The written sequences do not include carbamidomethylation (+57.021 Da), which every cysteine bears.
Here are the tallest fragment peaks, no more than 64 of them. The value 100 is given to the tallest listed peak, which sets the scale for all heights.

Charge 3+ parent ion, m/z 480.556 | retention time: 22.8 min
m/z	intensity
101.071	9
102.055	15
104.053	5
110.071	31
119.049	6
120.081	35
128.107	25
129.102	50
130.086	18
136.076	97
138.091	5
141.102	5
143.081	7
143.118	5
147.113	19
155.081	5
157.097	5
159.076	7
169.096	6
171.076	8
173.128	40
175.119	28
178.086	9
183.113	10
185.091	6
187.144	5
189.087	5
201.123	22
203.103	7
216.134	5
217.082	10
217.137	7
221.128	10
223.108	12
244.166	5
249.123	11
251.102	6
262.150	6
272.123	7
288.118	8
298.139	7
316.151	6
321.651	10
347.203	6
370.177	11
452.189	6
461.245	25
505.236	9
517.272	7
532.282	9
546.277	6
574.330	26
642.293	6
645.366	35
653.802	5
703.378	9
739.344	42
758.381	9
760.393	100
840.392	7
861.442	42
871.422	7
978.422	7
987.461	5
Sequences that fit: {"YSTTFTPHNSER": "99%"}
Mods: none
Chemical formula: C62H90N18O22
Matched intensity: 32%
Bonds covered: 7 of 11
Order taken from the database: Y1-S2, N9-E11
Fragment annotation: 102.055 (immonium E); 110.071 (immonium H); 120.081 (immonium F); 136.076 (immonium Y); 175.119 (y1); 223.108 (a2); 251.102 (b2); 321.651 (y5++); 370.177 (y6++); 505.236 (y4); 642.293 (y5); 739.344 (y6); 840.392 (y7); 987.461 (y8)

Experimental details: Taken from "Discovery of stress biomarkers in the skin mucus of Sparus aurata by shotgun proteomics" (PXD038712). Sample: Sparus aurata. Experimental condition: material: skin mucus; treatment: hypoxia. Enzyme used for proteolysis: trypsin. The instrument was Q Exactive.